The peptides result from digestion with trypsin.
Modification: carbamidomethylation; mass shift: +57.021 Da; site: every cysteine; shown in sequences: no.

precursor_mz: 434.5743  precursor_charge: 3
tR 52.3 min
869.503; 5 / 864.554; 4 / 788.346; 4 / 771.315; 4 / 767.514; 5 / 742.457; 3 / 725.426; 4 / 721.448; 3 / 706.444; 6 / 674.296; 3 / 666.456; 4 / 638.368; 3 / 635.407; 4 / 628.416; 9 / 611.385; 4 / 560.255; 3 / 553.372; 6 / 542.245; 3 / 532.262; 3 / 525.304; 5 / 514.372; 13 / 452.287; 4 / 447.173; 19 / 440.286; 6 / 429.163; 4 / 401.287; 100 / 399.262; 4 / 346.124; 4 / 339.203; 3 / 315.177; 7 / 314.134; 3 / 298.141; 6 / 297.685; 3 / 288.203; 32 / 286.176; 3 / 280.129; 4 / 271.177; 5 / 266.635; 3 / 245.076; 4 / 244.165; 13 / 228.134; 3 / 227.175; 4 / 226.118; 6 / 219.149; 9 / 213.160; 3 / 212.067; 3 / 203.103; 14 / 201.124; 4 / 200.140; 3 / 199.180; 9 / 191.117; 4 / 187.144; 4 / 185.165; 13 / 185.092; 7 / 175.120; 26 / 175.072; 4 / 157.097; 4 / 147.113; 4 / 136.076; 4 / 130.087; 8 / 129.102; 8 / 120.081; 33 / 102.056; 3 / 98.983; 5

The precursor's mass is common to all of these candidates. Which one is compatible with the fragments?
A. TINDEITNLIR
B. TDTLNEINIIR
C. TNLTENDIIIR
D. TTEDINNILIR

D. The counts of b and y ions that match are 3 for A, 5 for B, 5 for C and 11 for D.

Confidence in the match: firm, 99%
Peak assignments: 175.12 [y1+]; 288.20 [y2+]; 401.29 [y3+]; 514.37 [y4+]; 628.42 [y5+]; 742.46 [y6+]; 203.10 [b2+]; 447.17 [b4+]; 560.26 [b5+]; 674.30 [b6+]; 788.35 [b7+]; 271.18 [y2-NH3+]; 611.39 [y5-NH3+]; 725.43 [y6-NH3+]; 185.09 [b2-H2O+]; 314.13 [b3-H2O+]; 429.16 [b4-H2O+]; 542.25 [b5-H2O+]; 771.32 [b7-NH3+]; 532.26 [a5+]; 199.18 [internal IL-CO]; 200.14 [internal IN-CO]; 227.18 [internal IL]; 228.13 [internal IN]; 245.08 [internal ED]; 346.12 [internal TED]; 102.06 [immonium E]